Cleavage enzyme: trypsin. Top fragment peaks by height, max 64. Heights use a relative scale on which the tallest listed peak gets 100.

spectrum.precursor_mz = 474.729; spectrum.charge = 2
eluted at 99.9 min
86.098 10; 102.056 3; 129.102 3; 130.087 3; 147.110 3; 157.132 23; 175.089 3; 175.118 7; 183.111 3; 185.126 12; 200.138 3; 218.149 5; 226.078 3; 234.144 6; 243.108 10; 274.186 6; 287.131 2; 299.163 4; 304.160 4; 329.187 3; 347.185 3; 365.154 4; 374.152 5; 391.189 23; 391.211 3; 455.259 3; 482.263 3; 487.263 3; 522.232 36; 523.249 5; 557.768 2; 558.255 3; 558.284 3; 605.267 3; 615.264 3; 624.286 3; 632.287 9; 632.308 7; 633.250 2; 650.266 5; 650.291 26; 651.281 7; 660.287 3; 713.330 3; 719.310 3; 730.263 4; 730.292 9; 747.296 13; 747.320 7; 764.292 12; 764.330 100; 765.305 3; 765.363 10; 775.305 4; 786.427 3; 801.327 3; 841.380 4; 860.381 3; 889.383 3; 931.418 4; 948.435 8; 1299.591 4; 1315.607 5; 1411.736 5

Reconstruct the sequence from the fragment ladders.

Taking the precursor at m/z 474.729 with its charge of 2+, we get a neutral mass of 947.443 Da.

y fragments, read from the C-terminus, starting with one water and one proton (19.018):
y1 175.118: +156.100 = R
y2 304.160: +129.042 = E
y3 391.189: +87.029 = S
y4 522.232: +131.043 = M
y5 650.291: +128.059 = Q
y6 764.330: +114.039 = N
From the last y ion up to MH+: 184.12 = a gap consistent with A + L/I

Together the steps give {184.12}NQMSER, with each open stretch written as its mass.

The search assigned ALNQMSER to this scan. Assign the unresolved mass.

The gap of 184.12 is AL, calculated 184.121.
Whole peptide: calculated 947.449 Da, measured 947.443.

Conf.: 99%
Peaks accounted for: 175.118 is y_1; 304.160 is y_2; 391.189 is y_3; 522.232 is y_4; 650.291 is y_5; 764.330 is y_6; 185.126 is b_2; 287.131 is y_2-NH3; 632.287 is y_5-H2O; 747.296 is y_6-NH3; 374.152 is y_6-NH3++; 860.381 is y_7-NH3; 157.132 is a_2; 243.108 is int(NQ); 86.098 is immonium L/I